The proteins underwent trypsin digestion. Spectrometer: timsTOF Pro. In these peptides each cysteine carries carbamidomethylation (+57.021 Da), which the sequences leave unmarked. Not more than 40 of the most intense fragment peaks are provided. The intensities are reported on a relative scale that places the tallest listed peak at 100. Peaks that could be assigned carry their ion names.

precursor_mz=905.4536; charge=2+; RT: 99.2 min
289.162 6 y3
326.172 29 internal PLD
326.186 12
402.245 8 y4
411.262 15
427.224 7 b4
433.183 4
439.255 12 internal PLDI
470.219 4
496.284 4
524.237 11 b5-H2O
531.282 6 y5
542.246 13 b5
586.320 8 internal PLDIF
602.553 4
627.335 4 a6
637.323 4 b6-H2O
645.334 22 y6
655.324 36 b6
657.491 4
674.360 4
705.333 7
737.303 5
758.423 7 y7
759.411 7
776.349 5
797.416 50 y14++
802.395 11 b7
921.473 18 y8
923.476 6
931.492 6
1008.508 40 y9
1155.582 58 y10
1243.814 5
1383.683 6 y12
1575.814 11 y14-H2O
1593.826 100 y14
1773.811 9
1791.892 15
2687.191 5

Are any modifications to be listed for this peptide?
No, none to report.

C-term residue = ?
R = arginine.

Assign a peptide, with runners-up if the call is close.
- DTPLDIFSYLNEIGGR (99%)

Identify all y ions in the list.
y3, y4, y5, y6, y7, y8, y9, y10, y12 and y14.

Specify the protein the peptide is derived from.
Argininosuccinate synthase (ASSY, B5XAP9, Salmo salar), residues 244 to 259; the same sequence is also encoded elsewhere (other genes: 1).

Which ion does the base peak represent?
The peak at m/z 1593.826 belongs to y14, i.e. the last 14 residues (PLDIFSYLNEIGGR), charge 1+.